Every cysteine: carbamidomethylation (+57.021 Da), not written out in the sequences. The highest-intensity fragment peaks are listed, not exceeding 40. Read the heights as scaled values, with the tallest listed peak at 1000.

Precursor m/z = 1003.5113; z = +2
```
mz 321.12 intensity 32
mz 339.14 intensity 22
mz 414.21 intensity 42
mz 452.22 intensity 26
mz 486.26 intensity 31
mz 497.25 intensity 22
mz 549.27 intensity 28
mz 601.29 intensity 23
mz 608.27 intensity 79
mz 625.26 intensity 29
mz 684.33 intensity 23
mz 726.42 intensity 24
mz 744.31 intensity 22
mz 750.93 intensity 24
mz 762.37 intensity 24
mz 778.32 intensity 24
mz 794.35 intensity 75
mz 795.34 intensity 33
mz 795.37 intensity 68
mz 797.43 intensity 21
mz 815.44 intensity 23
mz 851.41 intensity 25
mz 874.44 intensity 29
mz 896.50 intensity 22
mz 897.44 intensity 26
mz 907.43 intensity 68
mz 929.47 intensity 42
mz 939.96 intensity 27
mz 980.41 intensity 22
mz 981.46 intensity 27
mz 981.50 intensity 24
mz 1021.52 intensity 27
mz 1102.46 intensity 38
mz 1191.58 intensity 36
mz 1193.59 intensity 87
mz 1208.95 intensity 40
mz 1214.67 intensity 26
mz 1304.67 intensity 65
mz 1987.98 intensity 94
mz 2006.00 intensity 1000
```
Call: LTQGNSTINGLLWSDMQK
Est. probability: 90%
Mods: none; Molecular formula: C86H140N24O29S; Calculated monoisotopic mass: 2004.9939 Da; Backbone bonds with an ion: 7 of 17; From protein: Proline iminopeptidase (SAMN05444388_109127, A0A1M5S570); Position in protein: 211-228; Species: Flavobacterium johnsoniae; Neutral mass: 2005.008 Da; Residues the ladder does not order: L1-S6, G10-L11, S14-K18
Assignments: b6 = 601.29, y5 = 608.27, b7-H2O = 684.33, y6 = 794.35, y14-NH3^2 = 795.37, b8-H2O = 797.43, b8 = 815.44, y7 = 907.43, b9 = 929.47, y10 = 1191.58, y11 = 1304.67, precursor = 2006.00

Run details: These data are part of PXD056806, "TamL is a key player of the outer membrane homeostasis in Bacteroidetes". Sample from Flavobacterium johnsoniae. Sample conditions: medium: CYE medium. Proteins were cut into peptides with trypsin. Spectra from timsTOF Pro.